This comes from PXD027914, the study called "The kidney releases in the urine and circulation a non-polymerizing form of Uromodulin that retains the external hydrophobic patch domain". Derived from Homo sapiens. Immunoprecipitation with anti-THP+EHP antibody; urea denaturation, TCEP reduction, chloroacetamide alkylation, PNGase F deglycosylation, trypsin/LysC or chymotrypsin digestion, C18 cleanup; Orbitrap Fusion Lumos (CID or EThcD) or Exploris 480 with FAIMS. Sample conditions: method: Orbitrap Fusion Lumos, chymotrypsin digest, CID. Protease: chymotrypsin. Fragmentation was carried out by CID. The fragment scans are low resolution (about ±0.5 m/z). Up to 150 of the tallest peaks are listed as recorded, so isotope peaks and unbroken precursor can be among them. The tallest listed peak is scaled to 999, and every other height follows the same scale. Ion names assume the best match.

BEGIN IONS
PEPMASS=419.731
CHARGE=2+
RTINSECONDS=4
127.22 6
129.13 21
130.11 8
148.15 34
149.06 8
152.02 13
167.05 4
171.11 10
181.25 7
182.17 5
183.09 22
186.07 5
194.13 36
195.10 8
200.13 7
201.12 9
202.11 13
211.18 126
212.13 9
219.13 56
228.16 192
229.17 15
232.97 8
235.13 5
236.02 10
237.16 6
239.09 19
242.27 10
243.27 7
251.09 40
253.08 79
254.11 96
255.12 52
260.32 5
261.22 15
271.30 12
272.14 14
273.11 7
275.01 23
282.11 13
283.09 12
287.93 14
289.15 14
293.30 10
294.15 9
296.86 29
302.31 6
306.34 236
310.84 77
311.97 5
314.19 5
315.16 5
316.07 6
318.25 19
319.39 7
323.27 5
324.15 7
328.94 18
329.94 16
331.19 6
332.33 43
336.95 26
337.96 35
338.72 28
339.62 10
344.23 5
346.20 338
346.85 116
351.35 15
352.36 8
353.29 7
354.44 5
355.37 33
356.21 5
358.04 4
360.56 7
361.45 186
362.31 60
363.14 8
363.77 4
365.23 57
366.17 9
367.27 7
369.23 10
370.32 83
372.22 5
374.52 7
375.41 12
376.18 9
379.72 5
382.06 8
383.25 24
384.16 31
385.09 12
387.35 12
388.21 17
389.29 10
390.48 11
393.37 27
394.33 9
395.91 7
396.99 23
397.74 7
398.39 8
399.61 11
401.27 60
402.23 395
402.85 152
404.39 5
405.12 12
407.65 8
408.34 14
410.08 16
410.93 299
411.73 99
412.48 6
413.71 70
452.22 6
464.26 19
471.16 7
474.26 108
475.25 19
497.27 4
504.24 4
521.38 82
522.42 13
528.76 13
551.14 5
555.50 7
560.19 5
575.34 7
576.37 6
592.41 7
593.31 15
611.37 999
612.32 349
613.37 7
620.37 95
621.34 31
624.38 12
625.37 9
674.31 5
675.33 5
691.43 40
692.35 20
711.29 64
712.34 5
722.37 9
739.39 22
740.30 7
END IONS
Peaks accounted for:
  611.37 y5
  612.32 y5 isotope
  346.20 b6++
  410.93 precursor-H2O++
  306.34 y5++
  228.16 b2
  361.45 y6-H2O++
  211.18 b2-NH3
  474.26 y4
  620.37 b5
  370.32 y6++
  521.38 b4
  365.23 b3
  219.13 y2
  691.43 b6
  148.15 y1
  621.34 b5 isotope
  739.39 y6
  692.35 b6 isotope
  475.25 y4 isotope
  522.42 b4 isotope
  366.17 b3 isotope
  740.30 y6 isotope
Possible sequences:
- VQHRVAE: very strong
Modifications: none; Calculated monoisotopic mass: 837.4457 Da; From protein: Hyaluronidase-1 (HYAL1, Q12794); Protein positions: 262-268; Taxon: Homo sapiens; Observed mass: 837.447 Da; Termini: one end was not made by the enzyme